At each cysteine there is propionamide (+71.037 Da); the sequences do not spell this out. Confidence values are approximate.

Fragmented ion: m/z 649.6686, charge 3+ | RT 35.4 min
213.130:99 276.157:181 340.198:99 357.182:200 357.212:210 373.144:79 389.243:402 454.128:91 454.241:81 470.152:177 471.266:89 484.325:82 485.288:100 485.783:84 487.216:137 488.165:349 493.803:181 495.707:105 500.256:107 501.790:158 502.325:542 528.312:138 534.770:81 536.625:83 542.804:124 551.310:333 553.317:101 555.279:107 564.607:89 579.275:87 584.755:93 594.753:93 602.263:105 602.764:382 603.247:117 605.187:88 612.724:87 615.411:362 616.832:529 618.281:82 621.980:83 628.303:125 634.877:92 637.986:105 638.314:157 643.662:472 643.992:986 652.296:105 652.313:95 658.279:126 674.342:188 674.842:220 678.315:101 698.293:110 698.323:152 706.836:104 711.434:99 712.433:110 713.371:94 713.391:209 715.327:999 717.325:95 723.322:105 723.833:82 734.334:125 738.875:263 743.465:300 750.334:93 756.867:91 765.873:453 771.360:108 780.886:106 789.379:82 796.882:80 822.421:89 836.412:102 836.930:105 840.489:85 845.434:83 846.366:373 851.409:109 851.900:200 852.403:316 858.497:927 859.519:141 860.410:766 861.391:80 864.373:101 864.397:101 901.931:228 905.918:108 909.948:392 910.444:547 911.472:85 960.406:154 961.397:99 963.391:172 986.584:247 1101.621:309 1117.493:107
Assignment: KVENEDMN[Deamidated]KDQILLEK - 99%
PTMs: deamidation on N8; Elemental formula: C82H139N21O31S; Monoisotopic mass: 1945.9667 Da; Precursor error: +8.9 ppm; Cleavages seen: 14 of 15; Protein match: Septin-2 (SEPTIN2, Q15019); Location: 310-325; Taxon: Homo sapiens; Order not fixed by the main ion series: E15-K16
Peaks accounted for: 276.157 y2 | 357.212 b3 | 389.243 y3 | 471.266 b4 | 485.288 y4-NH3 | 487.216 int(N[Deamidated]KDQ) | 488.165 int(ENED) | 493.803 y8^2 | 502.325 y4 | 542.804 y9-NH3^2 | 551.310 y9^2 | 602.764 b10^2 | 615.411 y5 | 616.832 y10^2 | 643.662 precursor-H2O^3 | 643.992 precursor-NH3^3 | 658.279 b11-NH3^2 | 674.342 y11^2 | 674.842 y11^2 13C | 698.293 b6-NH3 | 715.327 b6 | 723.322 b12^2 | 738.875 y12^2 | 743.465 y6 | 771.360 b13-NH3^2 | 836.412 b14^2 | 840.489 y7-H2O | 846.366 b7 | 851.409 y14-H2O^2 | 851.900 y14-NH3^2 | 852.403 y14-NH3^2 13C | 858.497 y7 | 860.410 y14^2 | 909.948 y15^2 | 910.444 y15^2 13C | 961.397 b8 | 986.584 y8 | 1101.621 y9

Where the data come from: The sample is from Homo sapiens. Experimental condition: material: cerebral cortex; clinical group: Alzheimer disease; extract: sarkosyl-insoluble fraction. The enzyme used for digestion was trypsin. The mass spectrometer was timsTOF Pro.